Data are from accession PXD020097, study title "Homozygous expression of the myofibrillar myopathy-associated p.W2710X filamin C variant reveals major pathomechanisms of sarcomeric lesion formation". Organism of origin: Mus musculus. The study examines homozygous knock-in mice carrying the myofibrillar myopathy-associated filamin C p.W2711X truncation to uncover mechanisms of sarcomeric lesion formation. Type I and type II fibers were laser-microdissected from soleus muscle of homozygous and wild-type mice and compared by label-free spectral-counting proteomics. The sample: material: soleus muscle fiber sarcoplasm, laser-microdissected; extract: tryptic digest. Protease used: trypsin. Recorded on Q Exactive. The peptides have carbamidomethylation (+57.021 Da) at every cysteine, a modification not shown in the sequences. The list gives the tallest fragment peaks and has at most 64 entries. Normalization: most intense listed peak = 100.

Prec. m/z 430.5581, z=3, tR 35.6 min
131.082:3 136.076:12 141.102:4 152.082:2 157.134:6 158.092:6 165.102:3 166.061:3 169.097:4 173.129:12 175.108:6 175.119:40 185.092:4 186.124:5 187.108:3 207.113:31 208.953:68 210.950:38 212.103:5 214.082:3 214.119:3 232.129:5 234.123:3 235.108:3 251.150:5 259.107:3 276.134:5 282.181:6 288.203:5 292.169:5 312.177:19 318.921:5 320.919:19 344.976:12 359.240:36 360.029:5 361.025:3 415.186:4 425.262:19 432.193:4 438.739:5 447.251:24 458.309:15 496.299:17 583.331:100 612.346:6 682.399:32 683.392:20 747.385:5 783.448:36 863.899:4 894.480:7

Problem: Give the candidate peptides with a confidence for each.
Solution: GSSFQTVSALHR [0.99]

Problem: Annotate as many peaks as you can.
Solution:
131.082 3 none
136.076 12 none
141.102 4 none
152.082 2 none
157.134 6 none
158.092 6 y1-17
165.102 3 none
166.061 3 none
169.097 4 internal VS-18
173.129 12 none
175.108 6 none
175.119 40 y1
185.092 4 none
186.124 5 none
187.108 3 internal VS
207.113 31 internal SF-28
208.953 68 none
210.950 38 none
212.103 5 none
214.082 3 b3-18
214.119 3 none
232.129 5 none
234.123 3 none
235.108 3 internal SF
251.150 5 internal LH
259.107 3 none
276.134 5 internal FQ
282.181 6 none
288.203 5 none
292.169 5 y5^2
312.177 19 y2
318.921 5 none
320.919 19 none
344.976 12 none
359.240 36 none
360.029 5 none
361.025 3 none
415.186 4 none
425.262 19 y3
432.193 4 none
438.739 5 none
447.251 24 y8-18^2
458.309 15 none
496.299 17 y4
583.331 100 y5
612.346 6 none
682.399 32 y6
683.392 20 none
747.385 5 none
783.448 36 y7
863.899 4 none
894.480 7 y8-17